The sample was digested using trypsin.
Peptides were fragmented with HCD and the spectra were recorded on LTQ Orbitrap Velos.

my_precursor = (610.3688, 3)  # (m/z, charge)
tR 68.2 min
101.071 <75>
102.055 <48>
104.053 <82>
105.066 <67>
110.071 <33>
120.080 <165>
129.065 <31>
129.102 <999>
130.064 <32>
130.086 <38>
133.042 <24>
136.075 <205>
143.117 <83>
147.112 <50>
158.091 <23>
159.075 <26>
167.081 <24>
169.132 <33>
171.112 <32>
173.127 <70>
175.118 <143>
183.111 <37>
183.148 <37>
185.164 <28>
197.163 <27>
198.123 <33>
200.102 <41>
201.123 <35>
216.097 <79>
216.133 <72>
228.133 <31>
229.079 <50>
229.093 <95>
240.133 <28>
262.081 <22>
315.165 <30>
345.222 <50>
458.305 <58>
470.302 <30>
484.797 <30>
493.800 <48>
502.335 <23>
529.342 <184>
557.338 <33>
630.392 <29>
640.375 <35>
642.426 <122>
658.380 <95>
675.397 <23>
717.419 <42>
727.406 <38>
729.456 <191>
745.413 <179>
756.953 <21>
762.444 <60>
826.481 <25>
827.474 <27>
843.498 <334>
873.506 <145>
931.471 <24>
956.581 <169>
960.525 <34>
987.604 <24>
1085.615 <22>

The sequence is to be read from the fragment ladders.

A precursor at m/z 610.3688 with charge 3+ means a neutral mass of 1828.085 Da.

Reading the y ions from the C-terminus, with water plus a proton (19.018) as the start:
y1 175.118: +156.100 = R
y3 345.222: +170.104 = a gap that may be A + V, or G + L/I (this step gives no order)
y4 458.305: +113.083 = L/I
y5 529.342: +71.037 = A
y6 642.426: +113.084 = L/I
y7 729.456: +87.030 = S
y8 843.498: +114.042 = N
y9 956.581: +113.083 = L/I
Delta mass, final y ion to intact peptide (MH+): 872.51 = a stretch of undetermined residues

Reading from the N-terminal end, the b series starts at a proton (1.007):
b 470.302: +469.295 = a stretch of undetermined residues
b 557.338: +87.036 = S
b 658.380: +101.042 = T
b 745.413: +87.033 = S
b 873.506: +128.093 = K

The steps fix {469.295}STSKLNSLAL{170.104}R, where a mass stands for residues that they leave open. Leu and Ile weigh the same, so both are written L.

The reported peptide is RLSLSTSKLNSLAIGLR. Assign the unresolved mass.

RLSL accounts for the 469.295 gap (calc. 469.301).
GL accounts for the 170.104 gap (calc. 170.106).
Its calculated mass is 1828.089 Da, and the precursor gives 1828.085.

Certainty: 0.99
Fragment assignments: 175.118 y1; 345.222 y3; 458.305 y4; 529.342 y5; 642.426 y6; 729.456 y7; 843.498 y8; 956.581 y9; 470.302 b4; 557.338 b5; 658.380 b6; 745.413 b7; 873.506 b8; 493.800 b9^2; 158.091 y1-NH3; 640.375 b6-H2O; 727.406 b7-H2O; 484.797 b9-H2O^2; 762.444 b15-H2O^2; 630.392 a6; 717.419 a7; 315.165 internal-LNS